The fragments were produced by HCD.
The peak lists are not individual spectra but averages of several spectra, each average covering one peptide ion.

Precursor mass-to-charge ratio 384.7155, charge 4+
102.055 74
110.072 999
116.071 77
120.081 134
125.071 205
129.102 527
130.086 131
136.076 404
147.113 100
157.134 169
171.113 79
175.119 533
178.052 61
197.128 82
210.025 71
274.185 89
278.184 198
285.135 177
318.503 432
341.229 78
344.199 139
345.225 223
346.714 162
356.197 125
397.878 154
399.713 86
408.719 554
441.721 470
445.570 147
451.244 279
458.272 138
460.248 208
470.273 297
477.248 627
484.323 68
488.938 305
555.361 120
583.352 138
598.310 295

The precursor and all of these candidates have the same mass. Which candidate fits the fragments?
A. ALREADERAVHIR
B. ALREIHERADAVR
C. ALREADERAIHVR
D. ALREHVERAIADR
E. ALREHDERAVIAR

(B)

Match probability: 0.99
Peak labels: 102.055 is immonium E; 110.072 is immonium H; 157.134 is a2; 171.113 is internal AV; 175.119 is y1; 274.185 is y2; 318.503 is y8^3; 341.229 is b3; 344.199 is y6^2; 345.225 is y3; 356.197 is y9^3; 397.878 is b10^3; 399.713 is y7-H2O^2; 408.719 is y7^2; 451.244 is y11^3; 460.248 is y4; 470.273 is b4; 477.248 is y8^2; 488.938 is y12^3; 555.361 is a5; 583.352 is b5; 598.310 is y10^2